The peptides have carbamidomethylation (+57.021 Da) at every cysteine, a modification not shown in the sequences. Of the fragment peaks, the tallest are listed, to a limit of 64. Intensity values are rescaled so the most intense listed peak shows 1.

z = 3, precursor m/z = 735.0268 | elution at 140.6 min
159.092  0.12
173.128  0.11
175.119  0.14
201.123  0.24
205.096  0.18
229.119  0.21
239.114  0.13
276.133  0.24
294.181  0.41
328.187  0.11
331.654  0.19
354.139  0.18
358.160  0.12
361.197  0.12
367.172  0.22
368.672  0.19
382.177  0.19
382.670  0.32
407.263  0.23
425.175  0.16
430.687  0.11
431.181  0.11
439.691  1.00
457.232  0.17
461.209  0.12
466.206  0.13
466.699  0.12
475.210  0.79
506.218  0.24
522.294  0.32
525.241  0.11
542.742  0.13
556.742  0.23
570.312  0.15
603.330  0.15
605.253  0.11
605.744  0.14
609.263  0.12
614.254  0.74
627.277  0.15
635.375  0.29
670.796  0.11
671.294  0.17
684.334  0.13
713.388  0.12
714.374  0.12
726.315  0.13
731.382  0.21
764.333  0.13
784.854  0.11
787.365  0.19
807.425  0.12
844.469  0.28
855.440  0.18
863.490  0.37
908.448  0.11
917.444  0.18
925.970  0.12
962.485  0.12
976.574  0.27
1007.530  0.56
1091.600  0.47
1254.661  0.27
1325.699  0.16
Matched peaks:
294.181: y2 +FK
407.263: y3 +I
522.294: y4 +D
635.375: y5 +I
863.490: y7 +EV
976.574: y8 +L
1091.600: y9 +D
1254.661: y10 +Y
1325.699: y11 +A
354.139: b3 +N(+0.98)TH
425.175: b4 +A
627.277: b6 +TT
764.333: b7 +H
382.670: b7 2+
439.691: b8 2+ +N
475.210: b9 2+ +A
556.742: b10 2+ +Y
614.254: b11 2+ +D
670.796: b12 2+ +L
784.854: b14 2+ +EV
609.263: b6-H2O
430.687: b8-H2O 2+
431.181: b8-NH3 2+
466.206: b9-H2O 2+
466.699: b9-NH3 2+
605.253: b11-H2O 2+
605.744: b11-NH3 2+
726.315: b13-H2O 2+
201.123: int(DL-CO)
229.119: int(DL)
239.114: int(TH)
328.187: int(VID)
358.160: int(DLE)
457.232: int(DLEV)
671.294: b12 2+ iso1
Likeliest peptide: N(+0.98)THATTHNAYDLEVIDIFK
Confidence in the match: confident
Modified residues: deamidation on N1 | Formula: C98H147N25O33 | Calculated mass: 2202.0593 Da | Organism: Homo sapiens | Observed mass: 2202.059 Da | Order taken from the database: N1-H3, E13-V14, F18-K19

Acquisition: Organism of origin: Homo sapiens. Experimental condition: strain: LoVo. Protein cleavage by trypsin. Fragmentation by HCD.